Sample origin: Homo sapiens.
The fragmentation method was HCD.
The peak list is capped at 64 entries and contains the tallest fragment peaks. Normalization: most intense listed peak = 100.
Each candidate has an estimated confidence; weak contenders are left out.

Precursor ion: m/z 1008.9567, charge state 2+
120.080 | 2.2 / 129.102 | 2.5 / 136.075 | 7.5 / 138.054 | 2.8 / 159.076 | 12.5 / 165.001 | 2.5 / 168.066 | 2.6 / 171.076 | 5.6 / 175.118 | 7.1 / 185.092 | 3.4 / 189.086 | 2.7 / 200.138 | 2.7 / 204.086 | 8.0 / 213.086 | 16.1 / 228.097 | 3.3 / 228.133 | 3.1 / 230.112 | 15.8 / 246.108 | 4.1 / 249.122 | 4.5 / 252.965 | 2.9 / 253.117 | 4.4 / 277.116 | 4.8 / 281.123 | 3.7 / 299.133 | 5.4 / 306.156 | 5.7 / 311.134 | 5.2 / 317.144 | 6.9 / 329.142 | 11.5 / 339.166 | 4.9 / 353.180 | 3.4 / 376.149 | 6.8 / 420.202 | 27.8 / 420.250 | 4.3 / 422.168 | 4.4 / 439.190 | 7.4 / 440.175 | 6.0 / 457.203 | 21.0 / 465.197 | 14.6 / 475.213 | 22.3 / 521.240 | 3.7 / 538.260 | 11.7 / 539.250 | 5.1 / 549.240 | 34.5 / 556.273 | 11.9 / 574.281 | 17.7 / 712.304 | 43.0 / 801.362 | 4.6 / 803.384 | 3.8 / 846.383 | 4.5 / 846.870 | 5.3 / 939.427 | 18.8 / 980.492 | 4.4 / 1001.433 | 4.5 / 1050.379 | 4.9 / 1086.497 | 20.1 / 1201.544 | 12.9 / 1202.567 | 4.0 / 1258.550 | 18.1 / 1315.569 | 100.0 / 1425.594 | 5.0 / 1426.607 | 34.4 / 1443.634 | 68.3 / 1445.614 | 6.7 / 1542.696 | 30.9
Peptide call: SASTQVQGGDFNLYENMR - 0.99
Elemental formula: C84H129N25O31S | Monoisotopic mass: 2015.9007 Da | Mass error: -0.9 ppm | Cleavages seen: 14 of 17 | Protein match: Dihydropyrimidinase-related protein 5 (DPYSL5, Q9BPU6) | Location: 414-431 | Protein's organism: Homo sapiens | Precursor neutral mass: 2015.899 Da | Residues the ladder does not order: S1-A2, T4-Q5, N12-L13
Marked peaks:
mz,ion
120.080,Imm-F
136.075,Imm-Y
159.076,b2
171.076,internal-ST-18
175.118,y1
189.086,internal-ST
200.138,internal-QV-28
228.097,b3-18
228.133,internal-QV
230.112,internal-TQ
246.108,b3
299.133,internal-STQ-18
306.156,y2
317.144,internal-STQ
329.142,b4-18
420.202,y3
457.203,b5-18
475.213,b5
538.260,internal-FNLY
549.240,y4
556.273,b6-18
574.281,b6
712.304,y5
939.427,y7
1086.497,y8
1201.544,y9
1258.550,y10
1315.569,y11
1426.607,y12-17
1443.634,y12
1542.696,y13